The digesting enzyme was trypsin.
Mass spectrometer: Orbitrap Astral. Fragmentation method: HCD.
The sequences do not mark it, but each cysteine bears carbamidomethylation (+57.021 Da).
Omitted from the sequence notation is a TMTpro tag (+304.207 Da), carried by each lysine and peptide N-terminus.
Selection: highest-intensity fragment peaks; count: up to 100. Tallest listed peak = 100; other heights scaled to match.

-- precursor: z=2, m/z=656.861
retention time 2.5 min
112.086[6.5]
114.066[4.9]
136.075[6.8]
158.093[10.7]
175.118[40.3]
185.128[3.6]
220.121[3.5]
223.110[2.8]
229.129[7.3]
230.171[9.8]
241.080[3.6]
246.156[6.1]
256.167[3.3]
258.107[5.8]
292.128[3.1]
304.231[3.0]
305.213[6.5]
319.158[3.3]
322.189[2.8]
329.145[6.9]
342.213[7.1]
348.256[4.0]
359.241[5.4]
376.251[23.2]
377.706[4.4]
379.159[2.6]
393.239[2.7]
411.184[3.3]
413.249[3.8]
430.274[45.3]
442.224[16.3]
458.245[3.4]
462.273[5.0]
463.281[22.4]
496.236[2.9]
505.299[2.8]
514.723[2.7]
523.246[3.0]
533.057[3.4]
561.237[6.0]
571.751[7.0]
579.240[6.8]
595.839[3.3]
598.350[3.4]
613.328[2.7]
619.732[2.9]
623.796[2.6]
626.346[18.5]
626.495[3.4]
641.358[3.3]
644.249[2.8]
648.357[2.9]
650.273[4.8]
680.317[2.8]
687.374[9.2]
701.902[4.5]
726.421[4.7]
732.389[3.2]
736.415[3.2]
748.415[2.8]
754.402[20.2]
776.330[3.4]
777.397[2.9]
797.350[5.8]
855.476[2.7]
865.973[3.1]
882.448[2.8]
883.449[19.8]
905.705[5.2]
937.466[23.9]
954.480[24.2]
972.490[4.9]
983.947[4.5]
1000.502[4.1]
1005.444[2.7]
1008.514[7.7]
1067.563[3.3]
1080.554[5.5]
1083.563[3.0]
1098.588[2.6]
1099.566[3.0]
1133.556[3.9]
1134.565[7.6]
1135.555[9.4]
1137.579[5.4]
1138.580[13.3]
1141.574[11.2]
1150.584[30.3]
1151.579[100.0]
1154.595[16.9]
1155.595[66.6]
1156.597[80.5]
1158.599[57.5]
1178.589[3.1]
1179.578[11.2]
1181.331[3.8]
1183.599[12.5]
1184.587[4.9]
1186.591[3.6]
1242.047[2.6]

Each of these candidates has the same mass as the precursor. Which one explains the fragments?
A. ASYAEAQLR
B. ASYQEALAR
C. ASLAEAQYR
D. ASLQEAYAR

Choose B, ASYQEALAR. Match counts for b and y ions: 6 for A, 13 for B, 4 for C and 6 for D.

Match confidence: 99%
Peak assignments: 175.118 y1+ | 246.156 y2+ | 359.241 y3+ | 430.274 y4+ | 687.374 y6+ | 937.466 y8+ | 376.251 b1+ | 463.281 b2+ | 626.346 b3+ | 754.402 b4+ | 883.449 b5+ | 954.480 b6+ | 1067.563 b7+ | 158.093 y1-NH3+ | 229.129 y2-NH3+ | 342.213 y3-NH3+ | 413.249 y4-NH3+ | 348.256 a1+ | 598.350 a3+ | 648.357 precursor-NH3++ | 256.167 internal-ALA | 329.145 internal-QEA | 379.159 internal-SYQ | 442.224 internal-QEAL | 112.086 imm R-NH3 | 136.075 imm Y | 305.213 tag ion